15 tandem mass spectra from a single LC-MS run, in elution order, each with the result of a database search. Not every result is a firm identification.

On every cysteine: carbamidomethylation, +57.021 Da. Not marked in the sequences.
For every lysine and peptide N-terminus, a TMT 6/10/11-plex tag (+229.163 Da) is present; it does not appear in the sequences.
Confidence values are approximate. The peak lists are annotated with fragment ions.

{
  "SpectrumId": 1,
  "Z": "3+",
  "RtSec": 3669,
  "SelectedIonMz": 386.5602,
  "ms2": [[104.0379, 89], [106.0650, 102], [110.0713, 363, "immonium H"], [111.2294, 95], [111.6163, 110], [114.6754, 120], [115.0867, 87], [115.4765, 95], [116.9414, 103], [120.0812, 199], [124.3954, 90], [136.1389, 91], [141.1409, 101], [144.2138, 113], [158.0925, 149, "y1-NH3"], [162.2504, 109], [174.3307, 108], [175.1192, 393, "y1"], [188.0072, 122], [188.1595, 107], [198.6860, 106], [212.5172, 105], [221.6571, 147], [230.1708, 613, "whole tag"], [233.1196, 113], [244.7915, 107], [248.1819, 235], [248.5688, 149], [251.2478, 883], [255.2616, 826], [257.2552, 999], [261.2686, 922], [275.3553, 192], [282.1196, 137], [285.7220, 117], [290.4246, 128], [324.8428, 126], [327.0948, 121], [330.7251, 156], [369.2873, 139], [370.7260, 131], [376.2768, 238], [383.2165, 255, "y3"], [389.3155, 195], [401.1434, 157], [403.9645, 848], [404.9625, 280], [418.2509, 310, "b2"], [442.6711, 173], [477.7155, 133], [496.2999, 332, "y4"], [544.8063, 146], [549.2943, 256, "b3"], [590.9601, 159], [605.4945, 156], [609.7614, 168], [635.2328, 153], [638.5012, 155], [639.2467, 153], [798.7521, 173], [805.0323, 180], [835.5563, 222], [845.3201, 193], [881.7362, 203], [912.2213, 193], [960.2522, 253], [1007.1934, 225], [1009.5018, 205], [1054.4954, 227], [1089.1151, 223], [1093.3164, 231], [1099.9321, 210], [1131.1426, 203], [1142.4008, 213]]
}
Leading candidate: STMLLAHR (confidence 60%)

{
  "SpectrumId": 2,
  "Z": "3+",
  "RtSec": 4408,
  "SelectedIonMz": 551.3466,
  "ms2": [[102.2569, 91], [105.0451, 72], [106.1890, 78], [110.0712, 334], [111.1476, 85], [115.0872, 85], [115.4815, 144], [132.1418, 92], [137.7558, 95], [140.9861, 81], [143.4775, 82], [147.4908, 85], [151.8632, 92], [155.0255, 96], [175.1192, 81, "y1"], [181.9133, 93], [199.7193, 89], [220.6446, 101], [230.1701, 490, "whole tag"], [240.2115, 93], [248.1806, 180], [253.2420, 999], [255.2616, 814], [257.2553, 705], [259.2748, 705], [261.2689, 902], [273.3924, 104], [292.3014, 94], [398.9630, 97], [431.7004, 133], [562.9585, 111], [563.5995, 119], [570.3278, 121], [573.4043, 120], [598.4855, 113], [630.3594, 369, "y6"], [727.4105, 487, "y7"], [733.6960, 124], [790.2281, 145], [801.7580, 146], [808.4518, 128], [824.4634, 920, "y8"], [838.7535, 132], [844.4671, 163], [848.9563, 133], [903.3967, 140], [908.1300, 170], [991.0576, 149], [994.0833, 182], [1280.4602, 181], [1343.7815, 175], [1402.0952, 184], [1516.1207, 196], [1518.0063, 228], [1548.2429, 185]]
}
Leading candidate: LKQPPPSTGLR (confidence 75%)

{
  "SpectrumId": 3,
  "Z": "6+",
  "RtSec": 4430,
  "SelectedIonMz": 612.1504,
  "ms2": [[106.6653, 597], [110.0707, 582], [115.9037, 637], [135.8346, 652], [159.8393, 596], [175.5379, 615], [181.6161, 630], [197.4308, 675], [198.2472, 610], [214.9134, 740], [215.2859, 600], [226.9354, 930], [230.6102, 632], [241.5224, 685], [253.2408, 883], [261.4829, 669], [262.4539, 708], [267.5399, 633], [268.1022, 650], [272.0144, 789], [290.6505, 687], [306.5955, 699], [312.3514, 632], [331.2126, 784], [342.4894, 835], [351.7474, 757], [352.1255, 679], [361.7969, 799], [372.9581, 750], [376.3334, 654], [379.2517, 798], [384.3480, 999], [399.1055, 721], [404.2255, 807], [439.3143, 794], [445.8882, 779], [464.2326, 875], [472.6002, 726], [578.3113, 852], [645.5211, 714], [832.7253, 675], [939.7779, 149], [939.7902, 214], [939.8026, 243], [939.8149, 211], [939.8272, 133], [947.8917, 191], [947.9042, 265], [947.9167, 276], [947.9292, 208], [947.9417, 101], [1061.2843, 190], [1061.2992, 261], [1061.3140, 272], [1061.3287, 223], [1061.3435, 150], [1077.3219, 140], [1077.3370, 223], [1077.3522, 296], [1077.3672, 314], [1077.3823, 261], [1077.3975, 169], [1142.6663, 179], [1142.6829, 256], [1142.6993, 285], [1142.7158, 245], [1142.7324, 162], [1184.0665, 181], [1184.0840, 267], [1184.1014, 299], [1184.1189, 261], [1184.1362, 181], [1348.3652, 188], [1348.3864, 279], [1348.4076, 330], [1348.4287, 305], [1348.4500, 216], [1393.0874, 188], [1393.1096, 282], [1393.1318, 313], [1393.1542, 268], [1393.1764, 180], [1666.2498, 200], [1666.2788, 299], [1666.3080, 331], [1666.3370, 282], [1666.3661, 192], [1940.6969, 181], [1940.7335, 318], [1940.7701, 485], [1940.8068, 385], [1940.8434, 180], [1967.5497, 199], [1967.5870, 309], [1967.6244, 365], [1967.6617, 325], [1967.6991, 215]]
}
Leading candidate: no confident match

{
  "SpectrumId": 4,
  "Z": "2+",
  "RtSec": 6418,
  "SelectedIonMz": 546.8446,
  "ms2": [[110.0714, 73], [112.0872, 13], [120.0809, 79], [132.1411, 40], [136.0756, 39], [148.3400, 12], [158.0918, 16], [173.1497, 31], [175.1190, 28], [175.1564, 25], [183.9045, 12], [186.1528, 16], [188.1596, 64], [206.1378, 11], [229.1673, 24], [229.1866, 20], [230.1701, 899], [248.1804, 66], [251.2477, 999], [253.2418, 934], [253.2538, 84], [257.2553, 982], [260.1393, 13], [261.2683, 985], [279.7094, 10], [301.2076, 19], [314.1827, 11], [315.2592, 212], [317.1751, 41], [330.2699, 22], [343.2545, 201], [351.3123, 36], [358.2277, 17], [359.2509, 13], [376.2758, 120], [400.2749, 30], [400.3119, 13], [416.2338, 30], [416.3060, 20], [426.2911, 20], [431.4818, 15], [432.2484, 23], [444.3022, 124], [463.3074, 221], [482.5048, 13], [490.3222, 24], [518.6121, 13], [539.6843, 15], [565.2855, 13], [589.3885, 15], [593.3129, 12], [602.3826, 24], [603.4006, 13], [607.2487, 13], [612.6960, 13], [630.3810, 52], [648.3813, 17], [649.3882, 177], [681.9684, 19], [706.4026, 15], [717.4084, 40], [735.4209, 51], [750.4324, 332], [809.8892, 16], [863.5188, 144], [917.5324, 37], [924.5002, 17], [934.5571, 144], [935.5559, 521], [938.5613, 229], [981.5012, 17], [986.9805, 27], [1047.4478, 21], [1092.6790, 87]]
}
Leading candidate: no peptide assigned

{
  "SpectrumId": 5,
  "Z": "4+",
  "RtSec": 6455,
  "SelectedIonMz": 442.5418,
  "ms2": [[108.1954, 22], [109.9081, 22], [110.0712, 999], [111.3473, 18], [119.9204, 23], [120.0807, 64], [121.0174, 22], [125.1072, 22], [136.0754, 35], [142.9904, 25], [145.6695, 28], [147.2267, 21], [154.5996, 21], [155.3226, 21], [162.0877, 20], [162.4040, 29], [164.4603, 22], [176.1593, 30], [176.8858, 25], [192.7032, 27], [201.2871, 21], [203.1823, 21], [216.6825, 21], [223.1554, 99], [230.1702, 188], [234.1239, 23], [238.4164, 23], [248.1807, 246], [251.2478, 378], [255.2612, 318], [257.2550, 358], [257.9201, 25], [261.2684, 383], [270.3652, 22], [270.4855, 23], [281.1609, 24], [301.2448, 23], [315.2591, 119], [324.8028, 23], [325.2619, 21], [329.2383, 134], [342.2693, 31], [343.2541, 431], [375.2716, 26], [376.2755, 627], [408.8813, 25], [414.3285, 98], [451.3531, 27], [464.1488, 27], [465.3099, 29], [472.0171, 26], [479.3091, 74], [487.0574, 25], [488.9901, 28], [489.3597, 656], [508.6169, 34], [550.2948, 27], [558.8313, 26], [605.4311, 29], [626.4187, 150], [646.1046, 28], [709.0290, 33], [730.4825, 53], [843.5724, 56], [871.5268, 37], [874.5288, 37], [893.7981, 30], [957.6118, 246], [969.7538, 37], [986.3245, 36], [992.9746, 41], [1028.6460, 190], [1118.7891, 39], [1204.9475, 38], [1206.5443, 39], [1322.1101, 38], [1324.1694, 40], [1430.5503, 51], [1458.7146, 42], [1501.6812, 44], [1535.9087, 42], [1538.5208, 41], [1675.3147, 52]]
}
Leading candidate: unidentified

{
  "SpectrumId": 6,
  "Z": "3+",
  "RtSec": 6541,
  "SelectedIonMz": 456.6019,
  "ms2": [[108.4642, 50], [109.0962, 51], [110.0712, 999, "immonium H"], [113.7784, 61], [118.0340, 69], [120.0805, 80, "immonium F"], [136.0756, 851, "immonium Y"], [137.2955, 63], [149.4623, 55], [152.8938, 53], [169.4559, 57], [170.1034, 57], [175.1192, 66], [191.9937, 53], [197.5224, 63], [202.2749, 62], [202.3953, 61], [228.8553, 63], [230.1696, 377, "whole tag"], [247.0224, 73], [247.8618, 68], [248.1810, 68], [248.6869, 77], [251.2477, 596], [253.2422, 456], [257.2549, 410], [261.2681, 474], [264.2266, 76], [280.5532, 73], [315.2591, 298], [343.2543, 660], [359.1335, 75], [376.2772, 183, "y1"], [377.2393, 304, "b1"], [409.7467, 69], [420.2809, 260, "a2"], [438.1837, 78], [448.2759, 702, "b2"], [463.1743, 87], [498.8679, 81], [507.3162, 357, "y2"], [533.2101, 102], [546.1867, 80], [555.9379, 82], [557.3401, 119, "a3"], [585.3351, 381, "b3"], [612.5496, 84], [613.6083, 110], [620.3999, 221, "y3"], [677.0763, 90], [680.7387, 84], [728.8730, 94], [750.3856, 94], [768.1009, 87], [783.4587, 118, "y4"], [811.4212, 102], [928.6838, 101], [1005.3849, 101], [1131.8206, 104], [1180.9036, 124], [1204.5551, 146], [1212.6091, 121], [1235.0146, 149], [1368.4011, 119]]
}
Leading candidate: FAHYLMK (confidence 90%)

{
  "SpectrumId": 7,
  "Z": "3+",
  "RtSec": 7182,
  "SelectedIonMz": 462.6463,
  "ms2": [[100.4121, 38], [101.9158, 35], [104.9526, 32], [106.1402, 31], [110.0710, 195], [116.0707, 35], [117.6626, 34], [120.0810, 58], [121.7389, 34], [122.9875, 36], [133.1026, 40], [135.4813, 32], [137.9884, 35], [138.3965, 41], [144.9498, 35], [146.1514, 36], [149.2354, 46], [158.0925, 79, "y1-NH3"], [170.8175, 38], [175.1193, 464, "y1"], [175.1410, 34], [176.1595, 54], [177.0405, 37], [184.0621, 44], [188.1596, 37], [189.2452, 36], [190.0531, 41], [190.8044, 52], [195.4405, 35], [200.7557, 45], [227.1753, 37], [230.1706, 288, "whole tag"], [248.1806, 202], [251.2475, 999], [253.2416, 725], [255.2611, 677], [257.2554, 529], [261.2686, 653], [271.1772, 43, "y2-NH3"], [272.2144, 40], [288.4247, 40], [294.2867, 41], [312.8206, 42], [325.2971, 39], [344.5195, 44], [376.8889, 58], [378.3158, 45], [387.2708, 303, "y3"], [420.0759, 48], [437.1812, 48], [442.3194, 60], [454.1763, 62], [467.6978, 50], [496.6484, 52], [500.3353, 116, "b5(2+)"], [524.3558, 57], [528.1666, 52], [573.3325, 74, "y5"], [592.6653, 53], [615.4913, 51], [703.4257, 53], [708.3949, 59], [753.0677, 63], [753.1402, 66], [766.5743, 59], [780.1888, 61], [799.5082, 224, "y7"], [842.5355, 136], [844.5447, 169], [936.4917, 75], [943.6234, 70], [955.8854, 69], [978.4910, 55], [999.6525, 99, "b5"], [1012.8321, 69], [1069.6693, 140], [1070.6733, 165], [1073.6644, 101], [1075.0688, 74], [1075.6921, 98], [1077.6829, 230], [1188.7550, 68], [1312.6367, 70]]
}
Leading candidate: KLLADVLR (confidence 45%)

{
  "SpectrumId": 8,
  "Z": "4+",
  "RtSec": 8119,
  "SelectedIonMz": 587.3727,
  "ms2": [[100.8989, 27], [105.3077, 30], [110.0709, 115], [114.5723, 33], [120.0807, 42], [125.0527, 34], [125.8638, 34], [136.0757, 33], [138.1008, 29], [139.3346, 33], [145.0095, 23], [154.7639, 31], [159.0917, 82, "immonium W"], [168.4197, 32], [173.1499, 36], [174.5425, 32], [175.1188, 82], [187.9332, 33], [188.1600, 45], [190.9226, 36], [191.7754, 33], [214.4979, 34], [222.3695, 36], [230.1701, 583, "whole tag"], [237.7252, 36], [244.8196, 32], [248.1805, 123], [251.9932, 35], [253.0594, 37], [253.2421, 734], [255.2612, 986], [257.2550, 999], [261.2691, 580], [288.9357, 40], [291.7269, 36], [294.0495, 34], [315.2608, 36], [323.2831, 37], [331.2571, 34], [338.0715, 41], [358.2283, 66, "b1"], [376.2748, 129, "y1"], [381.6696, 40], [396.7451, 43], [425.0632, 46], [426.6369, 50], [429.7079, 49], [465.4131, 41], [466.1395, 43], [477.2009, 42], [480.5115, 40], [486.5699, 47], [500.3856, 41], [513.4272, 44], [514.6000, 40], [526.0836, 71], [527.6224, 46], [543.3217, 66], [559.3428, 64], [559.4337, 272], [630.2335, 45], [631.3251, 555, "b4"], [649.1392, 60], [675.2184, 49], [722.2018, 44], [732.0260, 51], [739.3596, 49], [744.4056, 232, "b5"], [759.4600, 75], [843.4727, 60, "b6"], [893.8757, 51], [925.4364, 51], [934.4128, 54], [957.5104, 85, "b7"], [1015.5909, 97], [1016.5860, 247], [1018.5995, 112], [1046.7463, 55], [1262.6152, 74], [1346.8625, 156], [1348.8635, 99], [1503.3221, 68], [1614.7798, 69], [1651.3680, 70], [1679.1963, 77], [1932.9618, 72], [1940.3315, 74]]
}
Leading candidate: QSADIVNWLKKK (confidence 85%)

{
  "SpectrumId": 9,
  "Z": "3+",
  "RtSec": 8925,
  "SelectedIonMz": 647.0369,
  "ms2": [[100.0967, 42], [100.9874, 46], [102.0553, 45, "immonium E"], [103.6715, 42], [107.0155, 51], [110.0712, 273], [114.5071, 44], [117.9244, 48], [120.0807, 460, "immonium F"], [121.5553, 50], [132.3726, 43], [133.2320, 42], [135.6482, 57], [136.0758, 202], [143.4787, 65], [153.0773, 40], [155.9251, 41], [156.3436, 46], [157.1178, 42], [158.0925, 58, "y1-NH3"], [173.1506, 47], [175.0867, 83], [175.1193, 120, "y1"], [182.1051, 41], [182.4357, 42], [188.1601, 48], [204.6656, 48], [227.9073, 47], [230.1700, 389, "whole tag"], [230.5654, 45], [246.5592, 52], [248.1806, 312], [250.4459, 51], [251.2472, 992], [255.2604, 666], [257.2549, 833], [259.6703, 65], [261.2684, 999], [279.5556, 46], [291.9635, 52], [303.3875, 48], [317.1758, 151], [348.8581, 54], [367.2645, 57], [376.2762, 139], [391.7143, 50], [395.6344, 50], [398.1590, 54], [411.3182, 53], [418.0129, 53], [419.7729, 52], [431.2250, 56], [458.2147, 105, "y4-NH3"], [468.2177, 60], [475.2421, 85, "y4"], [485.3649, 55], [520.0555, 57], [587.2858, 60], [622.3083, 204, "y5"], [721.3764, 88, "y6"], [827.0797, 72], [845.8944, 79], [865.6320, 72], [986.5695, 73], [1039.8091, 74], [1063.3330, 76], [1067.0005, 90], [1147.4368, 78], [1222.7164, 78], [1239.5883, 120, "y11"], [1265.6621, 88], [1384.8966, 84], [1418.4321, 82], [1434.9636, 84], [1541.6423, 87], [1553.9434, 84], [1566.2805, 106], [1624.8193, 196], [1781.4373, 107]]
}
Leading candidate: KLGAENFVFWGGR (confidence 85%)

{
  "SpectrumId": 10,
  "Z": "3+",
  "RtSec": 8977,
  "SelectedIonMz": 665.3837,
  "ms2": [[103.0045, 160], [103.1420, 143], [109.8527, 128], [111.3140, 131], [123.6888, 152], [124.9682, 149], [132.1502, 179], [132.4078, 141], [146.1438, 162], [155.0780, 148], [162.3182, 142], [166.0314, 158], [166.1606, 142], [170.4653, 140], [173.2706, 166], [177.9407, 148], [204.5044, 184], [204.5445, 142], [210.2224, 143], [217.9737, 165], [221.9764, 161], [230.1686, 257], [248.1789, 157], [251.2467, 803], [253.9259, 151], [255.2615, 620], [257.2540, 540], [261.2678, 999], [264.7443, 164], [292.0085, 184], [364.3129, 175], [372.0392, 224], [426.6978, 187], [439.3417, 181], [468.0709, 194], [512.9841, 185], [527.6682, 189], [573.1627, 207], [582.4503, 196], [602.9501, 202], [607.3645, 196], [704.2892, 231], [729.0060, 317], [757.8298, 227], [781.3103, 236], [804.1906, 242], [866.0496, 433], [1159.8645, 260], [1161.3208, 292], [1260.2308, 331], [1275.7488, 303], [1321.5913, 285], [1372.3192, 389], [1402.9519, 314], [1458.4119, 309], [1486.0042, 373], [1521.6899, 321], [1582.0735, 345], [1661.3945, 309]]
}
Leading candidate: no peptide assigned

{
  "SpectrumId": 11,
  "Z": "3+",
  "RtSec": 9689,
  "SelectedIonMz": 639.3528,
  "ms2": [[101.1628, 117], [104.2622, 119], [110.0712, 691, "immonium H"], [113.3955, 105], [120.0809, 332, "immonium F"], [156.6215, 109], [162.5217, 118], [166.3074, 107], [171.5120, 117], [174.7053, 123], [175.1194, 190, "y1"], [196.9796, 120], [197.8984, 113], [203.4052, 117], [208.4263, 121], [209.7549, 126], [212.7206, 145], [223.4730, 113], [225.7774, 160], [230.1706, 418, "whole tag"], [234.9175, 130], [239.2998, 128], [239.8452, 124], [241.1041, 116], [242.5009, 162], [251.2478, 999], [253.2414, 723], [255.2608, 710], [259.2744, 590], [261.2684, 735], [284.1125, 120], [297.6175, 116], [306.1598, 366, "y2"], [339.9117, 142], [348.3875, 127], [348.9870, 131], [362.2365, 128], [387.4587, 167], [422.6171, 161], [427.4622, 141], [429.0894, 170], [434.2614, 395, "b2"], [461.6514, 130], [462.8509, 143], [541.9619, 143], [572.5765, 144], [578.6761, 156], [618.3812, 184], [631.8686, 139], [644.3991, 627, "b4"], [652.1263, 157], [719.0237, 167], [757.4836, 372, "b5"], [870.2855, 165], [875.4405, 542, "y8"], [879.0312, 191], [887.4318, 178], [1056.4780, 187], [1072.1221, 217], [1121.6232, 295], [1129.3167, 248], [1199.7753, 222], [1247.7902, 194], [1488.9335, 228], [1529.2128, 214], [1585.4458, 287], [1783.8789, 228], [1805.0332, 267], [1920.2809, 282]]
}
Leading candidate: GFPIIFHGVIGQDMR (confidence 70%)

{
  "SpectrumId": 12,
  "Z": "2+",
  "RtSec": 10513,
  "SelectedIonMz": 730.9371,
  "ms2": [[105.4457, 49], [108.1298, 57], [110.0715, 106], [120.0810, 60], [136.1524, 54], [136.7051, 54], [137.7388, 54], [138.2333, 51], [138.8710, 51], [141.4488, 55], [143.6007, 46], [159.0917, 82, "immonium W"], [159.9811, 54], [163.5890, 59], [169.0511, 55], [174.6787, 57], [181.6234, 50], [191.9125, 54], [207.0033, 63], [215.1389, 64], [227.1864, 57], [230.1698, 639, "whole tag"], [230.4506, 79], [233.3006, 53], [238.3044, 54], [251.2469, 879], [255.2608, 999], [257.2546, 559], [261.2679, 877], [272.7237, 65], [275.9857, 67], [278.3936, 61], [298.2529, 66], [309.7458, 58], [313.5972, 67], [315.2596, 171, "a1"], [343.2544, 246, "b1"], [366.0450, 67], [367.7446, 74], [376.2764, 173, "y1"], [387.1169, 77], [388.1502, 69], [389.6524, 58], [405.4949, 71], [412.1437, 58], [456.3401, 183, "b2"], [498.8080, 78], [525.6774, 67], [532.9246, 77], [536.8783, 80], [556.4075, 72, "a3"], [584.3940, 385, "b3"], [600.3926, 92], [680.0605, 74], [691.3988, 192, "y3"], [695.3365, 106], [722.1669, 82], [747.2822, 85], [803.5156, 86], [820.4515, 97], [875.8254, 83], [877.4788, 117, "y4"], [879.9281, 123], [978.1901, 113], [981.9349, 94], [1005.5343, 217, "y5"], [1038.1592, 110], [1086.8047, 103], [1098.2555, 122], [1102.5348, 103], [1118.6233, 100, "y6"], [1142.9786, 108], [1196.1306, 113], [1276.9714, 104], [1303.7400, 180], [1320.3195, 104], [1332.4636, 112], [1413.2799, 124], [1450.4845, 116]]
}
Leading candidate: ILQWWEK (confidence 55%)

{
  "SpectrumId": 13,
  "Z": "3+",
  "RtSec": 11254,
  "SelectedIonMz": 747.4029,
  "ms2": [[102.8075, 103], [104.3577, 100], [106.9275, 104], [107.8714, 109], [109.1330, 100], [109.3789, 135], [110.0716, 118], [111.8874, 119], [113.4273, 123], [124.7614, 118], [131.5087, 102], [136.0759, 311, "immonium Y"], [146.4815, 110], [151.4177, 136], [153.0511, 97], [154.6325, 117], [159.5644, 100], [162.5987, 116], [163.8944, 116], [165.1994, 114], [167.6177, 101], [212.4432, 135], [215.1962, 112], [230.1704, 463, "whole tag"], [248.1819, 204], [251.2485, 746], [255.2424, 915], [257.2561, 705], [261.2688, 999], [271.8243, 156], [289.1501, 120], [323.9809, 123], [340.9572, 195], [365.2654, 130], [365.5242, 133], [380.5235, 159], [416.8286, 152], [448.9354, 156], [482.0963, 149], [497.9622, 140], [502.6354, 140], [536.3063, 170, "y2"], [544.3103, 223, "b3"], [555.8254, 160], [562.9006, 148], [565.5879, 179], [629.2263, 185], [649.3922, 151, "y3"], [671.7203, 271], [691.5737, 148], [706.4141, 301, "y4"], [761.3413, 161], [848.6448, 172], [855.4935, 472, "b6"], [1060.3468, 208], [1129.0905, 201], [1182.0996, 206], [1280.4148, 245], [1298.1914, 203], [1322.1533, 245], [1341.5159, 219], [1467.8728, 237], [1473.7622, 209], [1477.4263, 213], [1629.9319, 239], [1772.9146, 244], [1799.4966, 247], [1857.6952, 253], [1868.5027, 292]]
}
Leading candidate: GWAPTLIGYSMQGICK (confidence 60%)

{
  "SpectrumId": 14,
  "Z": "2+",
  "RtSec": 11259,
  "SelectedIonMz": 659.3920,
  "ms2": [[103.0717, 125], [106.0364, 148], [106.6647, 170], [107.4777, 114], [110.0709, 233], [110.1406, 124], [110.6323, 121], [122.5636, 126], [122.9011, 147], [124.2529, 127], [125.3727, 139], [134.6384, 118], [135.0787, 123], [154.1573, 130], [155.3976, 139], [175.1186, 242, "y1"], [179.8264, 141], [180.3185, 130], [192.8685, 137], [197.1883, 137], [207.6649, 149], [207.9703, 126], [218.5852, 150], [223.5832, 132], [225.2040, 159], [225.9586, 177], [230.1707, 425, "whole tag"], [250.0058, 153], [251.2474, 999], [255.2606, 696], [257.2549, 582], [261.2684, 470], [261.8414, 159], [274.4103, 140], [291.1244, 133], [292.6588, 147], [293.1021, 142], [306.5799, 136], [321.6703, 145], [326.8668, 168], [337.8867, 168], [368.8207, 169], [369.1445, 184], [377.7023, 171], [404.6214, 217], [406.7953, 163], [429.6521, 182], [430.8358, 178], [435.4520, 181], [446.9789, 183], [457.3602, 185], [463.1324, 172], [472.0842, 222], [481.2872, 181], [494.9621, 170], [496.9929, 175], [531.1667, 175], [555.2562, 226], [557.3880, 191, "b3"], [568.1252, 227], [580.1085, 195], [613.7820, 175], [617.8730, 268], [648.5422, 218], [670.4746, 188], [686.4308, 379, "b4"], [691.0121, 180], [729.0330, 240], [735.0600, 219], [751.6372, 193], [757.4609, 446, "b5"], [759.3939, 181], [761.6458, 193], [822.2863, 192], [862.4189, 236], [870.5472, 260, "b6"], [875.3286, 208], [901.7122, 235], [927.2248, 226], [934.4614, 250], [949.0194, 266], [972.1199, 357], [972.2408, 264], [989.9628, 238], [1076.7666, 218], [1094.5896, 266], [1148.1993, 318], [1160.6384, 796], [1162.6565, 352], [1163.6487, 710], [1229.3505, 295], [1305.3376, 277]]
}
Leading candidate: TLLEALLCR (confidence 55%)

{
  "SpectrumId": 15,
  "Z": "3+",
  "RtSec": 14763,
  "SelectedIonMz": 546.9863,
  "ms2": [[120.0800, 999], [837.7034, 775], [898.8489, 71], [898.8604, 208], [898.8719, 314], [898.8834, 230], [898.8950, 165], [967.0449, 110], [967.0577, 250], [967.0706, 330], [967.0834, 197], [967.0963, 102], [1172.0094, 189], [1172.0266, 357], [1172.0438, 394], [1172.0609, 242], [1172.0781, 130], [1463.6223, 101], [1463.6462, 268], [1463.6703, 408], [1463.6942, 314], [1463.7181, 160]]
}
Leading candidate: no confident match

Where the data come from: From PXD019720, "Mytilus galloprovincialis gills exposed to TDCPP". The sample material stems from Mytilus galloprovincialis. Mediterranean mussels were exposed for 7 and 28 days to seawater (control), an acetone solvent control, or 10 µg/L of the flame retardant TDCPP, and their gill proteomes were compared. Gill protein pools from the six treatments were labelled with TMT 6-plex, with one pool per treatment in each of three multiplexed experiments. Each experiment was split into eight high-pH reversed-phase fractions. The sample: run type: fraction series; material: gills; mixed conditions: control, solvent control (acetone) and TDCPP 10 µg/L at 7 and 28 days; extract: high pH reversed-phase peptide fraction; fraction: fraction 8. The peptides result from digestion with trypsin. Mass spectrometer used: LTQ Orbitrap Elite.